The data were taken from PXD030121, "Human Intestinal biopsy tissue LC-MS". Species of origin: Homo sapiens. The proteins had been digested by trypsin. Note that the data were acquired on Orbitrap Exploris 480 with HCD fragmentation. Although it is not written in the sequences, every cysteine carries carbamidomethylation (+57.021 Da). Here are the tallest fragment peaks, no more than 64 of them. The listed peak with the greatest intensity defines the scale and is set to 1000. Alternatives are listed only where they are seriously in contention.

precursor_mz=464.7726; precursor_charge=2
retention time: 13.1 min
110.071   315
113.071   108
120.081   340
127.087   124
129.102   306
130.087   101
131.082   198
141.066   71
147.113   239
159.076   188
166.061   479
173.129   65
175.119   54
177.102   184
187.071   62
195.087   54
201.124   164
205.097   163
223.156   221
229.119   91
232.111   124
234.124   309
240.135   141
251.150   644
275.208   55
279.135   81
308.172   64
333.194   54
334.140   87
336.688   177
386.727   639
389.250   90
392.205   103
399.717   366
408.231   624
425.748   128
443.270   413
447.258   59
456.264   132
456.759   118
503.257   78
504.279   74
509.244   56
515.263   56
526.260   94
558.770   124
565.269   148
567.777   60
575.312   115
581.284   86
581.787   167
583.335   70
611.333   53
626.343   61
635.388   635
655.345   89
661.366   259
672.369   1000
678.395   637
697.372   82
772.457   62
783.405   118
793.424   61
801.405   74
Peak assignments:
147.11	y1 +K
678.40	y6
408.23	y7^2+ +H
251.15	b2 +IH
308.17	b3 +G
611.33	b6 +VGF
129.10	y1-H2O
130.09	y1-NH3
661.37	y6-NH3
399.72	y7-NH3^2+
223.16	a2
583.34	a6
456.26	prec-NH3^2+
110.07	imm. H
120.08	imm. F
Call: IHGVGFK[+43.0058]K
Confidence: likely, 80%
Observed mass: 927.531 Da